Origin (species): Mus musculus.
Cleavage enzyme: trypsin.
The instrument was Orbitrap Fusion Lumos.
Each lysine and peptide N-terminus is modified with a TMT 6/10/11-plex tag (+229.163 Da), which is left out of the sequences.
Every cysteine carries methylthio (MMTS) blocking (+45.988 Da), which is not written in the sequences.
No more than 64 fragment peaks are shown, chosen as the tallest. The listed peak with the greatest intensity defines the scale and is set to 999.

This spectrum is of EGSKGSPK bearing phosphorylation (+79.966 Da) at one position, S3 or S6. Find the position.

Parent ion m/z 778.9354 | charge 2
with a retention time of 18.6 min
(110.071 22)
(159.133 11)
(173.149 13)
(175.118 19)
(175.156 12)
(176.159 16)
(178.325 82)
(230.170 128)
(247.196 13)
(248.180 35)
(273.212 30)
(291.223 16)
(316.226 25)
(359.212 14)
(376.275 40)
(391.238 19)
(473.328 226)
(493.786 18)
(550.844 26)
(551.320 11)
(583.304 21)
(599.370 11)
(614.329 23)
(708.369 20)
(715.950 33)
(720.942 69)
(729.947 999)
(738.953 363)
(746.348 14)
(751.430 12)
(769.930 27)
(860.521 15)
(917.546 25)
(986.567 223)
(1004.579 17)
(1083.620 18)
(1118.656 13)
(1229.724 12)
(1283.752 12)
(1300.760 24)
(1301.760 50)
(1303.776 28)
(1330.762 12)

Result: site S6, EGSKGS[+79.9663]PK. There is a fit between b4 at 860.521 and b5 at 917.546 and S6, and none between b4 at 860.521 and b5 at 917.546 and S3.

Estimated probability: 99%
Explained peaks:
230.170: whole tag
359.212: b1
376.275: y1
473.328: y2
493.786: b6-H3PO4++
550.844: y7-H3PO4++
599.370: y4-H3PO4
729.947: prec-H3PO4++
769.930: prec-H2O++
860.521: b4
917.546: b5
986.567: b6-H3PO4
1083.620: b7-H3PO4